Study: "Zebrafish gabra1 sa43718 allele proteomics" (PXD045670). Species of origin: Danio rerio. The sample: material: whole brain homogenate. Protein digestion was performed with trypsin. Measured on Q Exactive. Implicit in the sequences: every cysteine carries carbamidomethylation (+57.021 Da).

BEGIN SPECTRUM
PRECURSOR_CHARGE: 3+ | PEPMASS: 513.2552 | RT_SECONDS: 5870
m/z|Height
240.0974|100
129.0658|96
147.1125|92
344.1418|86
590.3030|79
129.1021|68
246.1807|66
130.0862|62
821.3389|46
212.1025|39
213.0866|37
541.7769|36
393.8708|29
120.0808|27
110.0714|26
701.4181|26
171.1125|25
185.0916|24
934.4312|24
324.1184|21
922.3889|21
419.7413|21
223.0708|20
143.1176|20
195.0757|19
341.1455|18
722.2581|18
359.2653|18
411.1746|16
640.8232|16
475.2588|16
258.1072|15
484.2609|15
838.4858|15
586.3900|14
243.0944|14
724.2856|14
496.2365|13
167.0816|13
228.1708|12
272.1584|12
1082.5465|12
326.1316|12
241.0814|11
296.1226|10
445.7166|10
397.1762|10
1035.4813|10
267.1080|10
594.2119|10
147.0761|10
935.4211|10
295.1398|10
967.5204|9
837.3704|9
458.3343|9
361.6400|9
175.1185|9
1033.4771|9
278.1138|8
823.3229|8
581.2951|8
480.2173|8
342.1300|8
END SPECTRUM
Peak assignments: 147.1125: y1 +K, 246.1807: y2 +V, 359.2653: y3 +I, 458.3343: y4 +V, 586.3900: y5 +Q, 701.4181: y6 +D, 838.4858: y7 +H, 419.7413: y7(2+), 967.5204: y8 +E, 484.2609: y8(2+), 1082.5465: y9 +D, 541.7769: y9(2+), 590.3030: y10(2+) +P, 393.8708: y10(3+), 640.8232: y11(2+) +T, 258.1072: b2 +EQ, 129.1021: y1-H2O, 130.0862: y1-NH3, 228.1708: y2-H2O, 475.2588: y8-H2O(2+), 581.2951: y10-H2O(2+), 240.0974: b2-H2O, 241.0814: b2-NH3, 341.1455: b3-H2O, 342.1300: b3-NH3, 185.0916: internal PD-CO, 213.0866: internal PD, 267.1080: internal EH, 480.2173: internal HDQV, 594.2119: internal PDEHD, 110.0714: imm H
Putative IDs:
1) EQTPDEHDQVIVK [99%]
Mods: none
Calculated mass: 1536.7420 Da
Mass error: +1.1 ppm
Stretches of unproven order: E1-Q2